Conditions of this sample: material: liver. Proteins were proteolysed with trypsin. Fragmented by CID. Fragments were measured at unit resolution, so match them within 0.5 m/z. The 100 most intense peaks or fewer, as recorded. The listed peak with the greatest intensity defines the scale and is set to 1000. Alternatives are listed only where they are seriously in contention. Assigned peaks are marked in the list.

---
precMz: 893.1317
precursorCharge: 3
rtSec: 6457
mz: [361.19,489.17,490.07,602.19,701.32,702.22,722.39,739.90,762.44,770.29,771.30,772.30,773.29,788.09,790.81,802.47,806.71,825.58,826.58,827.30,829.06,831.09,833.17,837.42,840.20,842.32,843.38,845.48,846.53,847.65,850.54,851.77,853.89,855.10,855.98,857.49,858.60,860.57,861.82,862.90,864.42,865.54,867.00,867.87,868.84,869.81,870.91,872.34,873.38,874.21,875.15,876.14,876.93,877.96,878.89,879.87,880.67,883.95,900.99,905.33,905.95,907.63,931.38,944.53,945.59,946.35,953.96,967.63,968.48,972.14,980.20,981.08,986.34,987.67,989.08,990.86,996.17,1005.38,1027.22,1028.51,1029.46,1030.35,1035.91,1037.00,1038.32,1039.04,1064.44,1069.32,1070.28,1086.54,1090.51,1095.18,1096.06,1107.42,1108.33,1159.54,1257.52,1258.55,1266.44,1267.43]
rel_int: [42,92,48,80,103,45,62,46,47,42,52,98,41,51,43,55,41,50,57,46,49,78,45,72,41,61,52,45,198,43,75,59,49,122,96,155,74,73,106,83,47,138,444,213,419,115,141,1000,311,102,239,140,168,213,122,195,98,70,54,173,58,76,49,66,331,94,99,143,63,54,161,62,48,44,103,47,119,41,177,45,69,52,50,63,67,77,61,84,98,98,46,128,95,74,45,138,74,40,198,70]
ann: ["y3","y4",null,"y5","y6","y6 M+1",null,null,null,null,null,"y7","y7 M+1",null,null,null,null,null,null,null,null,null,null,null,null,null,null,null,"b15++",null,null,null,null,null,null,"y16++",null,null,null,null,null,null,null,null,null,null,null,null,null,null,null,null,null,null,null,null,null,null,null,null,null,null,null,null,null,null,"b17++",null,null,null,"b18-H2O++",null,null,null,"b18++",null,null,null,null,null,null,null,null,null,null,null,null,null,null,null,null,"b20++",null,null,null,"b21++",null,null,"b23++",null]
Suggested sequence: [Carbamidomethyl]-GC[Carbamidomethyl]FKDTTPDELLSAVLTAVLQDVK, probability 0.40
Precursor neutral mass: 2676.373 Da